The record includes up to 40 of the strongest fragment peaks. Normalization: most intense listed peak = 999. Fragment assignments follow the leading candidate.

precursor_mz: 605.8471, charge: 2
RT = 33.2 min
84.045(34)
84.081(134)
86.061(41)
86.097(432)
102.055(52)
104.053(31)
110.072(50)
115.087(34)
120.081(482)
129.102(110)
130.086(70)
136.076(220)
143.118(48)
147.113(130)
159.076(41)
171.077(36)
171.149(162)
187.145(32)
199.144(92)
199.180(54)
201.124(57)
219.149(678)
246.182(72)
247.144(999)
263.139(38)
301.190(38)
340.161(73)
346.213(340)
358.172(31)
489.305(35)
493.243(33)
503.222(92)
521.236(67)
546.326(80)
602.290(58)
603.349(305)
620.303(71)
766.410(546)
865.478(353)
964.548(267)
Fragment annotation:
- 147.113: y1 +K
- 246.182: y2 +V
- 489.305: y5 +GSV
- 546.326: y6 +G
- 603.349: y7 +G
- 766.410: y8 +Y
- 865.478: y9 +V
- 964.548: y10 +V
- 247.144: b2 +VF
- 346.213: b3 +V
- 129.102: y1-H2O
- 130.086: y1-NH3
- 219.149: a2
- 171.149: int(VV-CO)
- 199.144: int(VV)
- 263.139: int(VY)
- 84.081: immonium K-NH3
- 120.081: immonium F
- 136.076: immonium Y
Suggested sequence: VFVVYGGGSVVK (0.99)
Chemical formula: C58H91N13O15; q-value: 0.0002; Observed mass: 1209.680 Da; Stretches of unproven order: V1-F2, G8-V10

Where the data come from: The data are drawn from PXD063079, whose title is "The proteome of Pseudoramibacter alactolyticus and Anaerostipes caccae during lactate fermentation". The study covers Anaerostipes caccae and Pseudoramibacter alactolyticus. Experimental condition: material: cells; time: mid-exponential phase. Enzymatic digestion was performed using trypsin. Mass spectrometer: Q Exactive. Fragmentation method: HCD.